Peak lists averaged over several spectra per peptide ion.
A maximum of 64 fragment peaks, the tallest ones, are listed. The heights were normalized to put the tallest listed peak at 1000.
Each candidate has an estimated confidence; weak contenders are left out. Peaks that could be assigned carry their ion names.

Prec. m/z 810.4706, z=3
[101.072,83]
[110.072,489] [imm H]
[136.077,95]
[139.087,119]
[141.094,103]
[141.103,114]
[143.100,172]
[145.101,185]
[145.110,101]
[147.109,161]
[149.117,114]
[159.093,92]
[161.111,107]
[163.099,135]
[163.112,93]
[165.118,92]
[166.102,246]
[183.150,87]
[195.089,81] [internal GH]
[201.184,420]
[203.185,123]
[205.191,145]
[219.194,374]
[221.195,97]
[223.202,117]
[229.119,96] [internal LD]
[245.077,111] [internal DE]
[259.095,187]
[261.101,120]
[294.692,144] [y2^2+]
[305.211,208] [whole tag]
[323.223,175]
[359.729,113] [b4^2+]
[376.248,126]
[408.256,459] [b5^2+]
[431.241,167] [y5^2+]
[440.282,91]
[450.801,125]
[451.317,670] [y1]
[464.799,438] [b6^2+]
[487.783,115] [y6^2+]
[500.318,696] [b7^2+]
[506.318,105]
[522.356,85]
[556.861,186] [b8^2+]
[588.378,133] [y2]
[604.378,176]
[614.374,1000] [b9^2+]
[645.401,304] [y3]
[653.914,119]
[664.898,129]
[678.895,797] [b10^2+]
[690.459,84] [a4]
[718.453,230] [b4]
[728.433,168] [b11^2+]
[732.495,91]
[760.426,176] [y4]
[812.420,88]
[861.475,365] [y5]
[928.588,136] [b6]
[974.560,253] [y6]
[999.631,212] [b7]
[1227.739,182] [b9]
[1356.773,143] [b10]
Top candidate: (itraq8)-RGSLPIALDEVITDGHK(itraq8)
Reliability: 0.99
Could also be: n/a
Modified residues: an iTRAQ 8-plex tag on the N-terminus and an iTRAQ 8-plex tag on K17
Theoretical neutral mass: 2428.3899 Da
Explained intensity: 62%
Cleavages seen: 13 of 16
From protein: Bifunctional aldehyde-alcohol dehydrogenase AdhE (adhE, P0A9Q7)
Protein positions: 464-480

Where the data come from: Species of origin: Escherichia coli. The spectra were recorded with HCD fragmentation.